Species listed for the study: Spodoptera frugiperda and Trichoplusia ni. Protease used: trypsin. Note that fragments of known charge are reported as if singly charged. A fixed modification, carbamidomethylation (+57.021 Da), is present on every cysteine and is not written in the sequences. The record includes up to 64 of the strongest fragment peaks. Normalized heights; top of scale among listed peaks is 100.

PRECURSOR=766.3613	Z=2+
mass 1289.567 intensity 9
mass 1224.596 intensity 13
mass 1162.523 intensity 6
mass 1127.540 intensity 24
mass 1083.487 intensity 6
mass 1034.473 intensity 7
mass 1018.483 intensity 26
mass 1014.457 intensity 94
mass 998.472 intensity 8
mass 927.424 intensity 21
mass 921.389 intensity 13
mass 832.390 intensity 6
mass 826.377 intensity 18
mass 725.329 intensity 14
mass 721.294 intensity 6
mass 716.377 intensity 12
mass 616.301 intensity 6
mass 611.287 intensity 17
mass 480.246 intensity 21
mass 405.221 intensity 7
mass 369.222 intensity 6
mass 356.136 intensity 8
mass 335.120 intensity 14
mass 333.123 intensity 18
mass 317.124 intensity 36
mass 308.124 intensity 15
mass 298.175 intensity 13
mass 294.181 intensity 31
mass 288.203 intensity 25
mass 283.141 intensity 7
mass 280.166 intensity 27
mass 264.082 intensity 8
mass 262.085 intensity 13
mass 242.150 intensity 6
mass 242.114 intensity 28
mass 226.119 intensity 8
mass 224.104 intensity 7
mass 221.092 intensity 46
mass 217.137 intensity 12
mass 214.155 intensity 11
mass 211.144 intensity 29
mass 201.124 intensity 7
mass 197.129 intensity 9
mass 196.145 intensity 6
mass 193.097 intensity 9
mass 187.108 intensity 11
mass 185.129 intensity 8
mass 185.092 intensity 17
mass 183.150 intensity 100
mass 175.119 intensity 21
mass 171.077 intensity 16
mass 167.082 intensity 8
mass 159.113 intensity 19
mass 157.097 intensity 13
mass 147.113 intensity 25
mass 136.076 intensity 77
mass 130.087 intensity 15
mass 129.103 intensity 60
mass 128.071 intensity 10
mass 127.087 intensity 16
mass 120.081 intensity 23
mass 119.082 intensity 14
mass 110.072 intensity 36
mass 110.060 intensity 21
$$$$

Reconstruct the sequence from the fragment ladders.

Neutral mass 1530.708 Da (precursor m/z 766.3613, 2+).

y-ion ladder, read starting at the C-terminus, from H2O plus a proton (19.018):
y1 147.113: +128.095 = K
y2 294.181: +147.068 = F
y ion 480.246: +186.065 = a gap that may be W, or A + D, or E + G (this step gives no order)
y ion 611.287: +131.041 = M
y ion 725.329: +114.042 = N
y ion 826.377: +101.048 = T
y ion 927.424: +101.047 = T
y ion 1014.457: +87.033 = S
y ion 1127.540: +113.083 = L/I
y ion 1224.596: +97.056 = P
From the last y ion to the whole peptide (MH+): 307.12 = an unresolved gap

b series | from N-terminus | start H+ (1.007):
b2 221.092: +220.085 = a gap that may be G + Y (this step gives no order)
b3 308.124: +87.032 = S

These steps get as far as [220.085]SPLSTTNM[186.065]FK, leaving the gaps open. L stands for leucine or isoleucine, which have the same mass.

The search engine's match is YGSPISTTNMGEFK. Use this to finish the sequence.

- YG: calculated 220.085, observed 220.085
- GE: calculated 186.064, observed 186.065
Calculated mass 1530.702 Da; observed 1530.708 Da.

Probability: 99%
Ions assigned: imm F at 120.081, y1-H2O at 129.103, y1-NH3 at 130.087, imm Y at 136.076, y1 at 147.113, a2 at 193.097, b2 at 221.092, GSP-H2O internal at 224.104, GSP internal at 242.114, SPI-H2O internal at 280.166, y2 at 294.181, SPI internal at 298.175, b3 at 308.124, y4 at 480.246, y5 at 611.287, y6 at 725.329, y7 at 826.377, y8 at 927.424, y9 at 1014.457, y10 at 1127.540, y11 at 1224.596